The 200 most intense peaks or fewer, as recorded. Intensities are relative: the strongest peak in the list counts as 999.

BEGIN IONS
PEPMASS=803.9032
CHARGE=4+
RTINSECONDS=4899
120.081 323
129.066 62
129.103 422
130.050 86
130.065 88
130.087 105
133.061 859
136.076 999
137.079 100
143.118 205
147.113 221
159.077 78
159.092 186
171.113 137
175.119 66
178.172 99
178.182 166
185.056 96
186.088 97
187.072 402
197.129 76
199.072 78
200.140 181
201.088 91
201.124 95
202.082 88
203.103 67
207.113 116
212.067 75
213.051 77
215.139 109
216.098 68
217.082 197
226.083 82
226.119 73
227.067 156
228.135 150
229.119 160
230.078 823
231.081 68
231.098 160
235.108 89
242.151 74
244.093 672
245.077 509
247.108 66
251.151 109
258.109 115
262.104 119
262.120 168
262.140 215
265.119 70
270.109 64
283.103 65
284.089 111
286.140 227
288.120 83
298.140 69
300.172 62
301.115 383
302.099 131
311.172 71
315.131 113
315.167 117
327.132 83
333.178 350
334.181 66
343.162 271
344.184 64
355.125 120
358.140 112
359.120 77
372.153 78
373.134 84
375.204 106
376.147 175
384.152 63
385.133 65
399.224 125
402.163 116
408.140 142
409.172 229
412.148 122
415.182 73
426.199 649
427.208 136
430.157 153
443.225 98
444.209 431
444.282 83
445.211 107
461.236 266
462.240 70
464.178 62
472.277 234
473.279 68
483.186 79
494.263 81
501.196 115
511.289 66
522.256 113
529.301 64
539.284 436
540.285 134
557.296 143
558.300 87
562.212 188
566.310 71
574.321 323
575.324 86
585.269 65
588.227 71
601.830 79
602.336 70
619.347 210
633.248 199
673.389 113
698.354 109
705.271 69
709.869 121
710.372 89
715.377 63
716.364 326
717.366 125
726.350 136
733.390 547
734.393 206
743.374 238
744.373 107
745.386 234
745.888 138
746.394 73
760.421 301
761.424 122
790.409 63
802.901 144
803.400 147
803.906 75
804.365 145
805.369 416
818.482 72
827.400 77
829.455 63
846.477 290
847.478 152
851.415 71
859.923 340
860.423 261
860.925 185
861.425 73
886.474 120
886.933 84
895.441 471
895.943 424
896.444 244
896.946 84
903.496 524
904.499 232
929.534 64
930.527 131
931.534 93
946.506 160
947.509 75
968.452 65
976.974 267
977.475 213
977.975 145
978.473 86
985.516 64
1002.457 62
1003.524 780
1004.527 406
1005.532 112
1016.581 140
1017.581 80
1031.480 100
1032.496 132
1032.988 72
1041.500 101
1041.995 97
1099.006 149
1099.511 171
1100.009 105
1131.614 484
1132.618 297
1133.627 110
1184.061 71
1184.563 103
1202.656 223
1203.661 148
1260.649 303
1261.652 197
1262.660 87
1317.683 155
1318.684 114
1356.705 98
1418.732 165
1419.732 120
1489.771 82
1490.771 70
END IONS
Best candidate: KTEIFNIGLDEYANDATDAKGWSVLQADK
Assignment confidence: secure
Next best: none close
Molecular formula: C142H218N36O49
Calculated monoisotopic mass: 3211.5673 Da
Explained intensity: 69%
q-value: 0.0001
Residues whose order the peaks leave open: K1-I4, N14-D15, A19-K20
Interpreted peaks: y1 at 147.11, y2 at 262.14, y3 at 333.18, y4 at 461.24, y5 at 574.32, y6 at 673.39, y7 at 760.42, y8 at 946.51, y9 at 1003.52, y11 at 1202.66, y11(2+) at 601.83, y12 at 1317.68, y13 at 1418.73, y13(2+) at 709.87, y14 at 1489.77, y14(2+) at 745.39, y16(2+) at 859.92, y17(2+) at 895.44, y18(2+) at 976.97, y20(2+) at 1099.01, y22(2+) at 1184.06, y23(3+) at 827.40, b4 at 472.28, b5 at 619.35, b6 at 733.39, b7 at 846.48, b8 at 903.50, b9 at 1016.58, b10 at 1131.61, b10(2+) at 566.31, b11 at 1260.65, y1-H2O at 129.10, y1-NH3 at 130.09, y3-H2O at 315.17, y4-H2O at 443.23, y4-NH3 at 444.21, y5-NH3 at 557.30, y9-H2O at 985.52, y16-NH3(2+) at 851.42, y17-NH3(2+) at 886.93, y18-NH3(2+) at 968.45, b6-H2O at 715.38, b6-NH3 at 716.36, b7-NH3 at 829.46, b8-NH3 at 886.47, a4 at 444.28, a7 at 818.48, prec(4+) at 803.91, int(IG-CO) at 143.12, int(DA-CO) at 159.08, int(IG) at 171.11, int(AN) at 186.09, int(DA) at 187.07, int(TD-H2O) at 199.07, int(AK) at 200.14, int(LD-CO) at 201.12, int(ND-CO) at 202.08, int(TE-CO) at 203.10, int(YA-CO) at 207.11, int(TD) at 217.08, int(DE-H2O) at 227.07, int(NI) at 228.14, int(LD) at 229.12, int(ND) at 230.08, int(TE) at 231.10, int(YA) at 235.11, int(LQ) at 242.15, int(DE) at 245.08, int(FN) at 262.12, int(DAT-H2O) at 270.11, int(GLD) at 286.14, int(DAT) at 288.12, int(AND) at 301.12, int(QAD) at 315.13, int(TEI) at 344.18, int(ANDA) at 372.15, int(IFN) at 375.20, int(IGLD) at 399.22, int(NDAT) at 402.16, int(DEY) at 408.14, int(GLDE) at 415.18, int(YAND) at 464.18, Imm-F at 120.08, Imm-Y at 136.08, Imm-W at 159.09, Imm-Y+i at 137.08, int(ND)+i at 231.08, y3+i at 334.18, y4-NH3+i at 445.21, y4+i at 462.24, b4+i at 473.28, y5-NH3+i at 558.30, y5+i at 575.32, y11(2+)+i at 602.34, y13(2+)+i at 710.37, b6-NH3+i at 717.37, b6+i at 734.39, y14(2+)+i at 745.89, y14(2+)+2i at 746.39, y7+i at 761.42, b7+i at 847.48, y16(2+)+i at 860.42, y16(2+)+2i at 860.93, y16(2+)+3i at 861.43, y17(2+)+i at 895.94, y17(2+)+2i at 896.44, y17(2+)+3i at 896.95, b8+i at 904.50, y8+i at 947.51, y18(2+)+i at 977.48, y18(2+)+2i at 977.98, y18(2+)+3i at 978.47, y9+i at 1004.53, y9+2i at 1005.53, b9+i at 1017.58, y20(2+)+i at 1099.51, y20(2+)+2i at 1100.01, b10+i at 1132.62, b10+2i at 1133.63, y22(2+)+i at 1184.56, y11+i at 1203.66, b11+i at 1261.65, b11+2i at 1262.66, y12+i at 1318.68, y13+i at 1419.73, y14+i at 1490.77

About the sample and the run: Proteins were subjected to digestion with trypsin. Recorded with HCD fragmentation (instrument: Orbitrap Fusion Lumos).